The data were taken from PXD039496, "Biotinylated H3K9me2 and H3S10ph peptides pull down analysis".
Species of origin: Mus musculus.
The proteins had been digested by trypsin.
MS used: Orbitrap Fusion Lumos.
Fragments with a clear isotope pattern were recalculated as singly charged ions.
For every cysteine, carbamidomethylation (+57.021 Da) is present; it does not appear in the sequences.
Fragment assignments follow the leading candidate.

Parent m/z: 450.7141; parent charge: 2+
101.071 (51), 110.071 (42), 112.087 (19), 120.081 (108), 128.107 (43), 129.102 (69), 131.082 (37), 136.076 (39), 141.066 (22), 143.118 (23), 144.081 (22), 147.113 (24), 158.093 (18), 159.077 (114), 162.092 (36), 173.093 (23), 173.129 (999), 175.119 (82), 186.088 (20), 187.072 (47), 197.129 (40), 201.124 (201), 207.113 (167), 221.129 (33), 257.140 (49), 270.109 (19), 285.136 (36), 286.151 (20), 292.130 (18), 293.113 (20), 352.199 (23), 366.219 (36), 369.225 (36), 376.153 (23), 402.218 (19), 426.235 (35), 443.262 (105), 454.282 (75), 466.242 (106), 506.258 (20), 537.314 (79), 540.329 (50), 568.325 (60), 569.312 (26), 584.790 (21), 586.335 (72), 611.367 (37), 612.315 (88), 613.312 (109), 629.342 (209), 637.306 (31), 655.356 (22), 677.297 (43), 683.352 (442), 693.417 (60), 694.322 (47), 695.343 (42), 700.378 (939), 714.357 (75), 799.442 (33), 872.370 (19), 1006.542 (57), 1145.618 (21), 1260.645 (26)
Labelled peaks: 175.119 [y1 +R], 466.242 [y3 +YQ], 613.312 [y4 +F], 714.357 [y5 +T], 187.072 [b2 +DA], 158.093 [y1-NH3], 286.151 [y2-NH3], 270.109 [b3-H2O], 159.077 [a2], 101.071 [Imm-Q], 112.087 [Imm-R-NH3], 120.081 [Imm-F], 136.076 [Imm-Y]
Candidate peptides:
1. DATFYQR | strong
Molecular formula: C40H57N11O13 | Calculated mass: 899.4137 Da | Matched intensity: 15% | Bond coverage: 4 of 6 | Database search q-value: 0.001 | Protein's organism: Mus musculus | Order not shown by the fragments: D1-A2, Y5-Q6